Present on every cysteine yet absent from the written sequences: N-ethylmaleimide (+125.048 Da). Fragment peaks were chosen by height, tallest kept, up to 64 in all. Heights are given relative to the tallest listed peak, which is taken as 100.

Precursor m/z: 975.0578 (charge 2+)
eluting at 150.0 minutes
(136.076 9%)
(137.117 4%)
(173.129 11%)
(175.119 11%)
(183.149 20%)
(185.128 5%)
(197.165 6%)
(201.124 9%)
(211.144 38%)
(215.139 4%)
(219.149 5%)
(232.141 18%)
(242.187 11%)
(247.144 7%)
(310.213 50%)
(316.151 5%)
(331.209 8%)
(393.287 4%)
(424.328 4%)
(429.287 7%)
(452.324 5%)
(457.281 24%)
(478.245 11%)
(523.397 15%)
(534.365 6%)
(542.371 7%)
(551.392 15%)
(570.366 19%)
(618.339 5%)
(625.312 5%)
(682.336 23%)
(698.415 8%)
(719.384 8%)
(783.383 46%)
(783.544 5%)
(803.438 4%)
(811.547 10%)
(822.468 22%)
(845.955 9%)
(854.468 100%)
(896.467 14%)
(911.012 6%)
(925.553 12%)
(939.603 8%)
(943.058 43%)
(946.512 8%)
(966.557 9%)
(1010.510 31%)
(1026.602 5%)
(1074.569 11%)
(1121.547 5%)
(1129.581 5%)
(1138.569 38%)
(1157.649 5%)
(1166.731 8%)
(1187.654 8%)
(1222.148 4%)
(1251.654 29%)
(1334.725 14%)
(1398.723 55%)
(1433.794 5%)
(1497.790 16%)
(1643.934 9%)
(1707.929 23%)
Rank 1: KIPLVFLQNITGFM(+15.99)VGR
Match probability: 99%
Elemental formula: C91H149N23O22S
Calculated monoisotopic mass: 1948.0968 Da
Precursor mass error: +2.2 ppm
Explained intensity: 87%
Bond coverage: 15 of 16
From protein: Probable methylcrotonoyl-CoA carboxylase beta chain, mitochondrial (Mccc2, Q9V9A7)
Position in protein: 410-426
Precursor neutral mass: 1948.101 Da
Peak annotations: y1 175.119 | int. IP-CO 183.149 | int. IP 211.144 | int. IT 215.139 | int. VF-CO 219.149 | y2 232.141 | b2 242.187 | int. VF 247.144 | int. PLV 310.213 | y3 331.209 | a4 424.328 | b4 452.324 | int. PLVF 457.281 | y4 478.245 | a5 523.397 | b5-NH3 534.365 | b5 551.392 | int. PLVFL 570.366 | y6-CH4SO 618.339 | y5 625.312 | y6 682.336 | y7-CH4SO 719.384 | y7 783.383 | b7 811.547 | y15-CH4SO^2+ 822.468 | y15-NH3^2+ 845.955 | y15^2+ 854.468 | y8 896.467 | y16^2+ 911.012 | b8 939.603 | precursor-CH4SO^2+ 943.058 | y9-CH4SO 946.512 | y9 1010.510 | y10-CH4SO 1074.569 | y10-NH3 1121.547 | y10 1138.569 | b10 1166.731 | y11-CH4SO 1187.654 | y11 1251.654 | y12-CH4SO 1334.725 | y12 1398.723 | y13-CH4SO 1433.794 | y13 1497.790 | y15-CH4SO 1643.934 | y15 1707.929

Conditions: This sample is of Drosophila melanogaster origin. S2R+ cells depleted by dsRNA over 6 days, MG132 for 6 h before RIPA lysis; SILAC heavy/light lysates mixed 1:1, in-gel trypsin digestion, C18 StageTips; LC-MS/MS on Q Exactive Plus, MaxQuant quantification. The sample: strain: S2R+; material: cells; silac mix: Hakai knockdown (heavy) vs lacZ control knockdown (light), forward. The proteins were cleaved with trypsin. Fragment spectra were generated by HCD and measured on Q Exactive Plus.